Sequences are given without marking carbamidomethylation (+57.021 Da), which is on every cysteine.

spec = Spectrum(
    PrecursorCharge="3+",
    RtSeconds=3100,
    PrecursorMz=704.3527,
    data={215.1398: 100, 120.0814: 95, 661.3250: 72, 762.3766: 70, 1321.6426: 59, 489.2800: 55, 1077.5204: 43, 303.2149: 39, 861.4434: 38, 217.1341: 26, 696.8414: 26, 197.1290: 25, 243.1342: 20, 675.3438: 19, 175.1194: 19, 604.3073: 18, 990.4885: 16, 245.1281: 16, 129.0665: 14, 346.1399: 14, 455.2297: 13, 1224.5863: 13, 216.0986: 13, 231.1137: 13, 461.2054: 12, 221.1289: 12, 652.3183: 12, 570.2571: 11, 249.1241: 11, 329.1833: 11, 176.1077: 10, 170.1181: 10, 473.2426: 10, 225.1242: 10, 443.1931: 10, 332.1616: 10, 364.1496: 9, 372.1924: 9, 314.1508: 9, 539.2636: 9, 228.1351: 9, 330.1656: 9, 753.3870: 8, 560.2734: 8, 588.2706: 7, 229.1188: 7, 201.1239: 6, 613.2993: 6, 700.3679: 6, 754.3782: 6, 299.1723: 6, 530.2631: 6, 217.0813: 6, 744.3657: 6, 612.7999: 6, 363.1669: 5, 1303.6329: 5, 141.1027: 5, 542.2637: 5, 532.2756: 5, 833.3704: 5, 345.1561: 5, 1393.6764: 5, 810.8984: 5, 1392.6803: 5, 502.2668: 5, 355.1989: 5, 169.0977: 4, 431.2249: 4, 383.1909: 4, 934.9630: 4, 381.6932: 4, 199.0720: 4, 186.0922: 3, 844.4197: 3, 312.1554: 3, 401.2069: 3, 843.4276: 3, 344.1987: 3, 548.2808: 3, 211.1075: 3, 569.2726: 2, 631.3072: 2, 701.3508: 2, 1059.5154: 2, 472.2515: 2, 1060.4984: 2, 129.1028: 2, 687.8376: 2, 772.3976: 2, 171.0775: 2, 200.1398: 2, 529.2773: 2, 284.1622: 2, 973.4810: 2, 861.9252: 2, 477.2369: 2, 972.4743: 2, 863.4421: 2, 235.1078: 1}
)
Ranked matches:
1. EIFTN[Deamidated]LAPFSEVSADGEKR	80%
2. EIFTNLAPFSEVSADGEKR with an M+1 precursor	10%
Measured neutral mass: 2110.036 Da
Peak labels for the leading candidate: 120.0814 (imm. F), 141.1027 (internal AP-CO), 169.0977 (internal AP), 175.1194 (y1), 199.0720 (internal TN[Deamidated]-H2O), 201.1239 (internal N[Deamidated]L-CO), 215.1398 (a2), 217.0813 (internal TN[Deamidated]), 217.1341 (internal PF-CO), 221.1289 (internal FT-CO), 225.1242 (b2-H2O), 229.1188 (internal N[Deamidated]L), 231.1137 (internal FT-H2O), 235.1078 (internal FS), 243.1342 (b2), 245.1281 (internal PF), 249.1241 (internal FT), 303.2149 (y2), 312.1554 (internal TN[Deamidated]L-H2O), 314.1508 (internal PFS-H2O), 330.1656 (internal TN[Deamidated]L), 332.1616 (internal PFS), 346.1399 (internal FTN[Deamidated]-H2O), 364.1496 (internal FTN[Deamidated]), 372.1924 (b3-H2O), 381.6932 (y7++), 401.2069 (internal TN[Deamidated]LA), 431.2249 (y8++), 461.2054 (internal PFSE), 472.2515 (y4-NH3), 473.2426 (b4-H2O), 477.2369 (internal IFTN[Deamidated]), 489.2800 (y4), 530.2631 (y10-H2O++), 539.2636 (y10++), 560.2734 (internal PFSEV), 588.2706 (b5-H2O), 604.3073 (y5), 612.7999 (y11++), 613.2993 (y11++ 13C), 652.3183 (y12-H2O++), 661.3250 (y12++), 675.3438 (y6), 687.8376 (y13-H2O++), 696.8414 (y13++), 701.3508 (b6-H2O), 744.3657 (y7-H2O), 753.3870 (y14++), 762.3766 (y7), 772.3976 (b7-H2O), 810.8984 (y15++), 843.4276 (y8-H2O), 844.4197 (y8-NH3), 861.4434 (y8), 934.9630 (y17++), 972.4743 (y9-H2O), 973.4810 (y9-H2O 13C), 990.4885 (y9), 1059.5154 (y10-H2O), 1060.4984 (y10-NH3), 1077.5204 (y10), 1224.5863 (y11), 1303.6329 (y12-H2O), 1321.6426 (y12), 1392.6803 (y13), 1393.6764 (y13 13C)

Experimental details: The material is from Homo sapiens. The digestion used trypsin. The peptide ions were fragmented by HCD.